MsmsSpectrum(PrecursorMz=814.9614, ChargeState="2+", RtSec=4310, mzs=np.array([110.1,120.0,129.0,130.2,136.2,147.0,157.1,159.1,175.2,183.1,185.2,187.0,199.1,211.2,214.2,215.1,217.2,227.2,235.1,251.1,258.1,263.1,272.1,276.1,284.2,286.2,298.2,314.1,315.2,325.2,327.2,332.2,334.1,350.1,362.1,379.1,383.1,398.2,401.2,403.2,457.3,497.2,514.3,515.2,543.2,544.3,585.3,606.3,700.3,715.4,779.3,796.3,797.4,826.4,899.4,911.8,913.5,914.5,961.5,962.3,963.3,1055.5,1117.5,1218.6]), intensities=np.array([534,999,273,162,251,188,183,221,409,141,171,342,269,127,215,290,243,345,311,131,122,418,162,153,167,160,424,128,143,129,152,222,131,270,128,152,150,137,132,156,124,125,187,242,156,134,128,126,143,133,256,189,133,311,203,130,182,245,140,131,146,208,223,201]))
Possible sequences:
1) ILAITGFSPNALQQR [very high]
Modified residues: none
Molecular formula: C73H121N21O21
Error: +2.2 ppm
Bonds covered: 8 of 14
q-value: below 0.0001
Neutral mass: 1627.908 Da
Peak assignments:
* 120.0 = imm F
* 157.1 = y1-H2O
* 175.2 = y1
* 199.1 = a2
* 227.2 = b2
* 298.2 = b3
* 457.3 = y8²⁺
* 544.3 = y4
* 826.4 = y7
* 913.5 = y8
* 1117.5 = y10
* 1218.6 = y11

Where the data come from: Sample from Salmonella phage SPN3US. The proteins had been digested by trypsin. Note that the instrument was Orbitrap Fusion Lumos. MS2 resolution: low (0.5 m/z tolerance).